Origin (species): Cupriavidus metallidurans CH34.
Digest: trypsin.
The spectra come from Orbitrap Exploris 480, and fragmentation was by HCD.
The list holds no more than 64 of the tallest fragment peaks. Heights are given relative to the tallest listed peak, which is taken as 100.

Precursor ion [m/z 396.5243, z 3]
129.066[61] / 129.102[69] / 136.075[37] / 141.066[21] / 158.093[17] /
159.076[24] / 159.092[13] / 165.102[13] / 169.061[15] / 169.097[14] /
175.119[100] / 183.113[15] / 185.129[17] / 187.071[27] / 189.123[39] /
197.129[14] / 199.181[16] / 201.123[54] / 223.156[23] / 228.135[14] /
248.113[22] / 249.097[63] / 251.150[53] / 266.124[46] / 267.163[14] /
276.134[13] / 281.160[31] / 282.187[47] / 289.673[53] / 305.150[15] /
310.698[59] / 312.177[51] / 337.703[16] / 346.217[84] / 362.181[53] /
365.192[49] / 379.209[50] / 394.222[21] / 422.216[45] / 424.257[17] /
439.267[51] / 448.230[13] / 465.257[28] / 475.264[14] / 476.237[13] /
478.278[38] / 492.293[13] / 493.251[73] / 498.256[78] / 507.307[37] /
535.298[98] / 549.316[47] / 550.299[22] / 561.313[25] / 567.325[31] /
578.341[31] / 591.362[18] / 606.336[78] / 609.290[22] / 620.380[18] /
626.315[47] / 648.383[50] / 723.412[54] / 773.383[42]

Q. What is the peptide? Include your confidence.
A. VEGEFQWHR (confidence 99%)

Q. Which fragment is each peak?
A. y1 (175.119), y2 (312.177), y3 (498.256), y4 (626.315), y5 (773.383), y1-NH3 (158.093), y4-NH3 (609.290), y4-NH3 2+ (305.150), a2 (201.123), immonium W (159.092)

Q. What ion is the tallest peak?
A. The annotation at m/z 175.119 is y1, which stands for the last residue (R), charge 1+.

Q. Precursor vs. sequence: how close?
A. Computed m/z 396.5246, giving -0.7 ppm error.

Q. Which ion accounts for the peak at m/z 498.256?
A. For m/z 498.256, the assignment is y3: the last 3 residues (WHR), charge 1+.

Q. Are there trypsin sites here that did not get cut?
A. Missed sites: 0.